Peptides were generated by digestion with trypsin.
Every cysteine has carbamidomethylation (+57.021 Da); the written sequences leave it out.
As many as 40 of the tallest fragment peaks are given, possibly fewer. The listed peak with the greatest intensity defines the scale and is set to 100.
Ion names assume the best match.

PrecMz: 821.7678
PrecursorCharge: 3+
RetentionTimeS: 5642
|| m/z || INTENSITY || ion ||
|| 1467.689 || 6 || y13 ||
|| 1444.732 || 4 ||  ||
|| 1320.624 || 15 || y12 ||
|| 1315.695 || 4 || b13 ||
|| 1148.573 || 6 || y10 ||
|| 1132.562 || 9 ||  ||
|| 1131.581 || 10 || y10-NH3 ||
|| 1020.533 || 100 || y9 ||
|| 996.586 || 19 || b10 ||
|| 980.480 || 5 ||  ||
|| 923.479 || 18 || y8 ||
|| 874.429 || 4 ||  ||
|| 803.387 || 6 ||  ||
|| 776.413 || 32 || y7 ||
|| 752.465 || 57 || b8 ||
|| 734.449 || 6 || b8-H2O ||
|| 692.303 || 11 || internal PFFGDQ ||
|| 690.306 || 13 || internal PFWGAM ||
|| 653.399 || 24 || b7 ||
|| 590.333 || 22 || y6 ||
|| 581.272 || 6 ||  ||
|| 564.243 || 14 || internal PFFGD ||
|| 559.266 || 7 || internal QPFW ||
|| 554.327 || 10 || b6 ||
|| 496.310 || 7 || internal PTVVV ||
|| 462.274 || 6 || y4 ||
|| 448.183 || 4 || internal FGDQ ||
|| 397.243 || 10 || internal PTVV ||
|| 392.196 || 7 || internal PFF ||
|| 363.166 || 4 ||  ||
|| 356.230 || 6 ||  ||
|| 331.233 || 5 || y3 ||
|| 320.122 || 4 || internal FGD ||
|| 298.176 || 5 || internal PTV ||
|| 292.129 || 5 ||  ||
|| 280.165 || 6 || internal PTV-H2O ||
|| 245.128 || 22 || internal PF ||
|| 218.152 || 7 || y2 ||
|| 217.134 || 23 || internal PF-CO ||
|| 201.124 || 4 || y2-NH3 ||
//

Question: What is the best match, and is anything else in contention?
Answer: {"AGKPTVVVPFFGDQPFWGAMIAK": "99%"}

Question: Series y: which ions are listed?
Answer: y2, y3, y4, y6, y7, y8, y9, y10, y12 and y13.

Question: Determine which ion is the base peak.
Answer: Peak m/z 1020.533 -> y9: the last 9 residues (PFWGAMIAK), charge 1+.

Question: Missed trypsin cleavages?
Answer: None.

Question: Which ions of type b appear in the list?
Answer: b6, b7, b8, b10 and b13.